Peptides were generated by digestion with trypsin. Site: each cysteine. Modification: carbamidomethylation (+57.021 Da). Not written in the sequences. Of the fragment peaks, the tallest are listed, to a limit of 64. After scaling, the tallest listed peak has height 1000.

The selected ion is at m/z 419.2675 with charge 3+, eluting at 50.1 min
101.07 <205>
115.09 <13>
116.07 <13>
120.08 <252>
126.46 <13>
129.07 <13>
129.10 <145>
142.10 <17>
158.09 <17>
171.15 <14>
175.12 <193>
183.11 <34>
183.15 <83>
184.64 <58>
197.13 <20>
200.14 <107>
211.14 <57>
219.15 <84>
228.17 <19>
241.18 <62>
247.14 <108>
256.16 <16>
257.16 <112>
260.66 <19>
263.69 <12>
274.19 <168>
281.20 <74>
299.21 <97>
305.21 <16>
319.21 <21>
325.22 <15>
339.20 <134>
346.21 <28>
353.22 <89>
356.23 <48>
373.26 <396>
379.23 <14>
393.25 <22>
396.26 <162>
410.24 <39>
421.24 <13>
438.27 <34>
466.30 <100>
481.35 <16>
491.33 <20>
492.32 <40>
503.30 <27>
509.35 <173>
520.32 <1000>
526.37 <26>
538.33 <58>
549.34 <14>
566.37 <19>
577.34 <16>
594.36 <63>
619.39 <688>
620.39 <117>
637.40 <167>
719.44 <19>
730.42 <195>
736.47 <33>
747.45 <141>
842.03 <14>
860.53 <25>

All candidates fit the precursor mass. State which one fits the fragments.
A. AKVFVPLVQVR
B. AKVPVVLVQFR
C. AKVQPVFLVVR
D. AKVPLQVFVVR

AKVPLQVFVVR (D).

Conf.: 98%
What each peak is: 101.07 immonium Q, 120.08 immonium F, 158.09 y1-NH3, 175.12 y1, 183.11 b2-NH3, 183.15 int(PL-CO), 197.13 int(VP), 200.14 b2, 211.14 int(PL), 219.15 int(VF-CO), 228.17 int(KV), 247.14 int(VF), 257.16 y2-NH3, 260.66 y4 2+, 274.19 y2, 281.20 b3-H2O, 299.21 b3, 319.21 b6 2+, 325.22 int(KVP), 339.20 int(PLQ), 346.21 int(VFV), 356.23 y3-NH3, 373.26 y3, 379.23 b4-NH3, 396.26 b4, 481.35 a5, 492.32 b5-NH3, 503.30 y4-NH3, 509.35 b5, 520.32 y4, 619.39 y5, 637.40 b6, 719.44 b7-NH3, 730.42 y6-NH3, 736.47 b7, 747.45 y6, 860.53 y7